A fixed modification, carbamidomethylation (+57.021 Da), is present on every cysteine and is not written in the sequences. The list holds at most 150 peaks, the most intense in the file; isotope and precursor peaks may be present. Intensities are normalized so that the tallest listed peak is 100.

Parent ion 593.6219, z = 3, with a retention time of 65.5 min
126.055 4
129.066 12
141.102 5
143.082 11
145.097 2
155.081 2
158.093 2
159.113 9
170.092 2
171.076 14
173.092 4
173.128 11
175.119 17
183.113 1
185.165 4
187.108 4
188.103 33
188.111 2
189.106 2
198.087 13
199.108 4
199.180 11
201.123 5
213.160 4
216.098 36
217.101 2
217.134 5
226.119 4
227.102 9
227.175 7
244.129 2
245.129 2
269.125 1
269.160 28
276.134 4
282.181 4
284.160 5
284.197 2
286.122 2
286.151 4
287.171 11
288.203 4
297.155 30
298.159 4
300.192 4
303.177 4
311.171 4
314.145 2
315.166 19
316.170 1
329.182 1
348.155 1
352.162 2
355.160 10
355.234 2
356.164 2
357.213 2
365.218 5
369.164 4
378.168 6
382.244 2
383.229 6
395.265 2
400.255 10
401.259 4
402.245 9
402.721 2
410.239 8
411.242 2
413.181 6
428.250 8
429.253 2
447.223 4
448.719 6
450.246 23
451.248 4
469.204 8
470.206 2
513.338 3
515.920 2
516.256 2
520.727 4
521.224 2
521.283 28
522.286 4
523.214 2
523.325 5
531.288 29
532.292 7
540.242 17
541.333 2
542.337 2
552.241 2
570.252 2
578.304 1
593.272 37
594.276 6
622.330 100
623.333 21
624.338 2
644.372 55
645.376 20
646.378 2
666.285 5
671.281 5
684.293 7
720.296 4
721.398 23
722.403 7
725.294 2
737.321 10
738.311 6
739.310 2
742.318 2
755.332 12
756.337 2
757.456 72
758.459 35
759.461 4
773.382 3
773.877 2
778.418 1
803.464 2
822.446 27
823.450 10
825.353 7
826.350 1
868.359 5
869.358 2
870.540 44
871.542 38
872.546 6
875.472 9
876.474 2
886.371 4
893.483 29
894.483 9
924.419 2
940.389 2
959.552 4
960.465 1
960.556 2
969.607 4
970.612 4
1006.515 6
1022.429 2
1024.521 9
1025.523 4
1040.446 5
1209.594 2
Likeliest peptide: NTPEQNAMATVTAFQR
ID confidence: 99%
Molecular formula: C74H119N23O26S | Mass error: +1.2 ppm | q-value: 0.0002 | From protein: Fructose-bisphosphate aldolase (PLOB_00017641, A0ABN8NH48) | Location: 241-256 | Precursor neutral mass: 1777.844 Da | Stretches of unproven order: N1-T2, P3-Q5
Assigned peaks: internal AT-CO (145.097), internal AT-H2O (155.081), y1-NH3 (158.093), internal AT (173.092), internal TV-CO (173.128), y1 (175.119), internal TV-H2O (183.113), a2 (188.103), a2+i (189.106), b2-H2O (198.087), internal TP (199.108), internal TV (201.123), b2 (216.098), b2+i (217.101), internal PE (227.102), internal FQ (276.134), y2-NH3 (286.151), y2 (303.177), internal QNA (314.145), internal PEQ (355.160), internal PEQ+i (356.164), y7-H2O^2 (402.721), y3 (450.246), y3+i (451.248), internal PEQN (469.204), internal PEQN+i (470.206), y4 (521.283), y4+i (522.286), internal PEQNA (540.242), b5-H2O (552.241), b5 (570.252), y5 (622.330), y5+i (623.333), y5+2i (624.338), b6-H2O (666.285), internal PEQNAM (671.281), b6 (684.293), y6 (721.398), y6+i (722.403), b7-H2O (737.321), b7-NH3 (738.311), b7-NH3+i (739.310), b7 (755.332), b7+i (756.337), y14-H2O^2 (773.382), y14-H2O^2+i (773.877), y7 (822.446), y7+i (823.450), b8-H2O (868.359), b8-H2O+i (869.358), y8-H2O (875.472), y8-H2O+i (876.474), b8 (886.371), y8 (893.483), y8+i (894.483), b9-NH3 (940.389), y9-H2O (1006.515), y9 (1024.521), y9+i (1025.523), b10-H2O (1040.446), y11 (1209.594)

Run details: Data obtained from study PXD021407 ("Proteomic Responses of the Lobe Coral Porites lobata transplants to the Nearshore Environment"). The sample was prepared from Porites lobata. Recorded for this sample: material: coral fragment; extract: host S9 post-mitochondrial protein fraction, tryptic digest. Proteins were proteolysed with trypsin. Tandem mass spectra were obtained on Q Exactive by means of HCD fragmentation.